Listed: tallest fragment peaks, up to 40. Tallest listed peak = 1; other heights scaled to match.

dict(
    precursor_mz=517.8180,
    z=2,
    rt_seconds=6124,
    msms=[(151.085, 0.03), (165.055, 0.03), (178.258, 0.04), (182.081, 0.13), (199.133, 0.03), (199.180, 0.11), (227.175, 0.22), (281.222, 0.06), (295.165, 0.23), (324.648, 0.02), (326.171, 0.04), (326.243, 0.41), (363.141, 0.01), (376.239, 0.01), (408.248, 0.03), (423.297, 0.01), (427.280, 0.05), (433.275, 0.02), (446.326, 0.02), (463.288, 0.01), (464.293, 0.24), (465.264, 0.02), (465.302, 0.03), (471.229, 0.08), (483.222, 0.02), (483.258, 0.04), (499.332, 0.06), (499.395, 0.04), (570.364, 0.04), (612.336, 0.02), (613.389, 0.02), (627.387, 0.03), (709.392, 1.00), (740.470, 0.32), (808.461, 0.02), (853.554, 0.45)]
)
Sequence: LIVPFGLLY (prob. 0.75) / IIVPFGLLY (prob. 0.25)
These differ only by I and L, which have the same mass.
Precursor neutral mass: 1033.621 Da
Fragment matches under the best match: 182.081: y1 | 199.180: a2 | 227.175: b2 | 295.165: y2 | 326.243: b3 | 408.248: y3 | 423.297: b4 | 570.364: b5 | 612.336: y5 | 627.387: b6 | 709.392: y6 | 740.470: b7 | 808.461: y7 | 853.554: b8

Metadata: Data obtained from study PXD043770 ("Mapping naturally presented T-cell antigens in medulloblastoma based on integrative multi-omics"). The sample derives from Homo sapiens. Sample conditions: material: brain tumor tissue; clinical group: medulloblastoma; extract: HLA class I immunoprecipitation (W6/32). A protease was not used on the sample before the peptides were measured. Recorded with CID fragmentation (instrument: Orbitrap Fusion Lumos).